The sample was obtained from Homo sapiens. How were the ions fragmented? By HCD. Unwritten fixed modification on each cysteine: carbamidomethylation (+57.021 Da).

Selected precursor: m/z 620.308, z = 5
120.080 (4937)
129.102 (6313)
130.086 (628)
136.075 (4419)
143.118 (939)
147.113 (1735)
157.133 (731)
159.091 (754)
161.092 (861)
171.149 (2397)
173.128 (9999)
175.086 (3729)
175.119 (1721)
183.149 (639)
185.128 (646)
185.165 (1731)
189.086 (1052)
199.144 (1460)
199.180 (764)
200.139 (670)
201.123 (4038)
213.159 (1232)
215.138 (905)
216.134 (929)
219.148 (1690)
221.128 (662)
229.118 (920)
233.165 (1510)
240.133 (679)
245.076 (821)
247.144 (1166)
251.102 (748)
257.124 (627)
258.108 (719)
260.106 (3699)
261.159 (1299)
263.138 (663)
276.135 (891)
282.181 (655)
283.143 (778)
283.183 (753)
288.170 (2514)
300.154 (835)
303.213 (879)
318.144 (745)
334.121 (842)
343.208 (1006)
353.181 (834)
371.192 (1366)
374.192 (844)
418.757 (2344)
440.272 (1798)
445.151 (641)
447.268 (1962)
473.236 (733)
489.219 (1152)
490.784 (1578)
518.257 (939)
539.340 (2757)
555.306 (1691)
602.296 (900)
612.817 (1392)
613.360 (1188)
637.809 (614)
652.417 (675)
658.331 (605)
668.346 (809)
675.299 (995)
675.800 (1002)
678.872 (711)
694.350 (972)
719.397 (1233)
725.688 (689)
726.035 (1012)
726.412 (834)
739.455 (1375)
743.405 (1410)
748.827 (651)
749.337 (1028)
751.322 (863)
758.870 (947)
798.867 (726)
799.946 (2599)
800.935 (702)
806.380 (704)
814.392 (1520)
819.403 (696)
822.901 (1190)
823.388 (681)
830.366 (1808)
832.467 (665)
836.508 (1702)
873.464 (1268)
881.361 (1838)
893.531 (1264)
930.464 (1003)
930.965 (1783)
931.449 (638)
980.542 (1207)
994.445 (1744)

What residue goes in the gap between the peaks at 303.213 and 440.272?
The residue mass of histidine (H) is 137.059, which matches the gap of 137.059.

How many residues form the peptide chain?
It has 26 residues.

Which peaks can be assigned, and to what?
m/z 147.11: y_1
m/z 303.21: y_2
m/z 440.27: y_3
m/z 539.34: y_4
m/z 652.42: y_5
m/z 739.46: y_6
m/z 836.51: y_7
m/z 418.76: y_7(2+)
m/z 893.53: y_8
m/z 447.27: y_8(2+)
m/z 490.78: y_9(2+)
m/z 555.31: y_10(2+)
m/z 612.82: y_11(2+)
m/z 694.35: y_12(2+)
m/z 758.87: y_13(2+)
m/z 822.90: y_14(2+)
m/z 930.46: y_16(2+)
m/z 201.12: b_2
m/z 129.10: y_1-H2O
m/z 130.09: y_1-NH3
m/z 814.39: y_14-NH3(2+)
m/z 371.19: b_4-H2O
m/z 518.26: b_5-H2O
m/z 173.13: a_2
m/z 473.24: SKQE internal
m/z 120.08: F immonium
m/z 136.08: Y immonium
m/z 159.09: W immonium
m/z 930.97: y_16(2+)+i

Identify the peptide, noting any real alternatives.
SLSTFQQM(ox)WISKQEYDESGPSIVHRK
How sure: 99%

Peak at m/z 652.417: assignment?
The signal at m/z 652.417 is annotated y_5: the last 5 residues (IVHRK), charge 1+.

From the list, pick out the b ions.
b2.